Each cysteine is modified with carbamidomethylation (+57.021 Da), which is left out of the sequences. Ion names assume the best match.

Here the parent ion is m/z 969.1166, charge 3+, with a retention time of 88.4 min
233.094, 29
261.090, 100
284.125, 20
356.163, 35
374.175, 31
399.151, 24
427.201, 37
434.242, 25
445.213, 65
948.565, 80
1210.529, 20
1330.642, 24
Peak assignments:
  434.242 y(3)
  1210.529 y(10)
  261.090 b(2)
  374.175 b(3)
  445.213 b(4)
  1330.642 y(12)-CH4SO
  356.163 b(3)-H2O
  427.201 b(4)-H2O
  233.094 a(2)
  284.125 int PDA
  399.151 int PDAD
Peptide matches: {"EMLALAGQPDADVEAALDDGRAM[+15.9949]DTWK": "60%", "another sequence or form": "40%"}
Precursor neutral mass: 2904.328 Da

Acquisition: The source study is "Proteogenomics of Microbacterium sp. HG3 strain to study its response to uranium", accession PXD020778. The sample was obtained from Microbacterium sp. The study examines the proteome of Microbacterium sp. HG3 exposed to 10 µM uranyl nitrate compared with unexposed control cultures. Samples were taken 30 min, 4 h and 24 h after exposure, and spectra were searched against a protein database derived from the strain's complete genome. The sample: strain: HG3. Proteolytic enzyme: trypsin. Note that the instrument was Q Exactive HF.